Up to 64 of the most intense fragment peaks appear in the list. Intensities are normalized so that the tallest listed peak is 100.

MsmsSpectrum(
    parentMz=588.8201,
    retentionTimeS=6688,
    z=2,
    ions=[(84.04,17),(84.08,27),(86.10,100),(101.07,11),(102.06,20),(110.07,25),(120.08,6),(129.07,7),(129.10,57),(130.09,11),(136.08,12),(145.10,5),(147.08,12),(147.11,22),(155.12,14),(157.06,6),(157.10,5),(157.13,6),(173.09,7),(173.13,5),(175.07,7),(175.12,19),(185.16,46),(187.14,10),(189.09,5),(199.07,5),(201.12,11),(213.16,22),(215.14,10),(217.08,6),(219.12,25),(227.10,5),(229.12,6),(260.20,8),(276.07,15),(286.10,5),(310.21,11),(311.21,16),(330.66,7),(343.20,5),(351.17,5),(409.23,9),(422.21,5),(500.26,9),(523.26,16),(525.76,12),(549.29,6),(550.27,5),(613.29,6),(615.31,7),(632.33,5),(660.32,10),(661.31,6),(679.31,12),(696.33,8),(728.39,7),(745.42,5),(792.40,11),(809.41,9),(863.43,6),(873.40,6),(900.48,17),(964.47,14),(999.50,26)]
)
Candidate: IVTAIEQAM[Oxidation]GK
Certainty: 99%
Molecular formula: C50H89N13O17S | Mass error: +3.1 ppm | Explained intensity: 50% | Bond coverage: 7 of 10 | Protein's organism: Danio rerio
Explained peaks: 84.04 immonium E-H2O; 84.08 immonium K-NH3; 86.10 immonium L/I; 101.07 immonium Q; 102.06 immonium E; 129.10 y1-H2O+; 130.09 y1-NH3+; 147.11 y1+; 185.16 a2+; 213.16 b2+; 351.17 y3+; 422.21 y4+; 615.31 y6-CH4SO+; 679.31 y6+; 728.39 y7-CH4SO+; 792.40 y7+; 863.43 y8+; 900.48 y9-CH4SO+; 964.47 y9+

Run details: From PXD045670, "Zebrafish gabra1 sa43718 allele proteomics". This sample is of Danio rerio origin. Sample conditions: material: whole brain homogenate. Proteins were digested with trypsin. Tandem mass spectra were obtained on Q Exactive.